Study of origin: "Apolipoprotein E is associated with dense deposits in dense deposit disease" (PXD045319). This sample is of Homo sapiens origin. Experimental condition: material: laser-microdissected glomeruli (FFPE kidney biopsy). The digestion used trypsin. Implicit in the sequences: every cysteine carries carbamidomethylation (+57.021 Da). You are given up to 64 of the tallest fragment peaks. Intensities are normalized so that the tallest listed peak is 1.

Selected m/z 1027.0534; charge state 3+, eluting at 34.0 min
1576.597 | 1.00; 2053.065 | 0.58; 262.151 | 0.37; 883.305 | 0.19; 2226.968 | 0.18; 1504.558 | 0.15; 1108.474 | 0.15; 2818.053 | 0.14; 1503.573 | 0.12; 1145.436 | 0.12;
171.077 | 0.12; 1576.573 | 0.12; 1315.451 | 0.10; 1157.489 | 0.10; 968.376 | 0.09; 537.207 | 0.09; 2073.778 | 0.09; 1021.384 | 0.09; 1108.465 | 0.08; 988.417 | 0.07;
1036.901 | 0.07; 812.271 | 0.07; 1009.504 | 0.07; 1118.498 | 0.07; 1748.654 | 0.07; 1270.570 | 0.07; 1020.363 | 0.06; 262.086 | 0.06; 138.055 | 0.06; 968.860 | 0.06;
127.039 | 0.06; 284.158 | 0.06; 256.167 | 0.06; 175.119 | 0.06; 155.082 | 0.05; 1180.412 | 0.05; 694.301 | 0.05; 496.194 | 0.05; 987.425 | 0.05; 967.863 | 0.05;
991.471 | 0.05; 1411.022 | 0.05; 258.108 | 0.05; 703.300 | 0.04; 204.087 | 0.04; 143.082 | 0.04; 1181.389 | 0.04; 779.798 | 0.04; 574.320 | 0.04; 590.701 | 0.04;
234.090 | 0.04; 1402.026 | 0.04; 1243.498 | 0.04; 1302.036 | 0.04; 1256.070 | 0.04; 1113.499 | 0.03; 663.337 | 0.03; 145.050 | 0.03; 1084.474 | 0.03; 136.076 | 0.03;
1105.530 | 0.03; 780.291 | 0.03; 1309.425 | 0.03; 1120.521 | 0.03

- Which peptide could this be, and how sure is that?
  1. TCSECQELHWGDPGLQ(+0.98)CHACDCDSR (0.98)

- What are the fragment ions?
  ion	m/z
int PG	155.082
y1	175.119
a2	234.090
int QE	258.108
b2	262.086
y2	262.151
int HWGD	496.194
y4	537.207
y9++	590.701
int PGLQ(+0.98)CH	694.301
y13-H2O++	779.798
y13-NH3++	780.291
y6	812.271
y7	883.305
y16++	967.863
y8	1020.363
p-NH3+++	1021.384
b9	1145.436
y9	1180.412
y10	1309.425
b12	1503.573
y13	1576.597
y15	1748.654
b23	2818.053

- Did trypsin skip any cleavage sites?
  Zero missed sites.

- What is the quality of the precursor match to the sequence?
  The deviation from the calculated m/z of 1027.0546 is -1.1 ppm.